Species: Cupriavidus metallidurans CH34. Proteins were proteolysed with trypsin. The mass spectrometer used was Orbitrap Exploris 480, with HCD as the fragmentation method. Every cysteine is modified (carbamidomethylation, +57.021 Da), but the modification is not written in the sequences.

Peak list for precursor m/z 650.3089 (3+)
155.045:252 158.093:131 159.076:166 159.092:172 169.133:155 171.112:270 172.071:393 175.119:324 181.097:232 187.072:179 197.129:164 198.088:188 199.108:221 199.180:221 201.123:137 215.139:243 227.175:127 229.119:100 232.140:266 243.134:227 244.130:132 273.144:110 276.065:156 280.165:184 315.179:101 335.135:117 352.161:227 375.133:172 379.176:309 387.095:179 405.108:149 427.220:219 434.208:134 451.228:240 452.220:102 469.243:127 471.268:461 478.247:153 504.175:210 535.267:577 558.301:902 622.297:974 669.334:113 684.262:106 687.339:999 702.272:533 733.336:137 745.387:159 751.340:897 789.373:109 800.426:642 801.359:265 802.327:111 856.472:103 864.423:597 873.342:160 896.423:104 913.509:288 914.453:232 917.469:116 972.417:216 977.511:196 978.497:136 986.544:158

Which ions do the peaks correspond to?
  175.119 y_1
  232.140 y_2
  379.176 y_3
  478.247 y_4
  535.267 y_5
  622.297 y_6
  751.340 y_7
  864.423 y_8
  977.511 y_9
  172.071 b_2
  469.243 b_5
  873.342 b_8
  972.417 b_9
  158.093 y_1-NH3
  315.179 y_3-CH4SO
  471.268 y_5-CH4SO
  558.301 y_6-CH4SO
  687.339 y_7-CH4SO
  733.336 y_7-H2O
  800.426 y_8-CH4SO
  913.509 y_9-CH4SO
  155.045 b_2-NH3
  352.161 b_4-H2O
  451.228 b_5-H2O
  452.220 b_5-NH3
  244.130 SGV internal
  375.133 CDV internal
  387.095 ECD-H2O internal
  405.108 ECD internal
  427.220 PTVE internal
  504.175 VECD internal

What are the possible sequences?
GNPTVECDVLLESGVM(+15.99)GR
Match confidence: high, 99%

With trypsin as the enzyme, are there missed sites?
Missed sites: 0.

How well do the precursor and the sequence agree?
Theory gives m/z 650.3083; the error is then +1.0 ppm.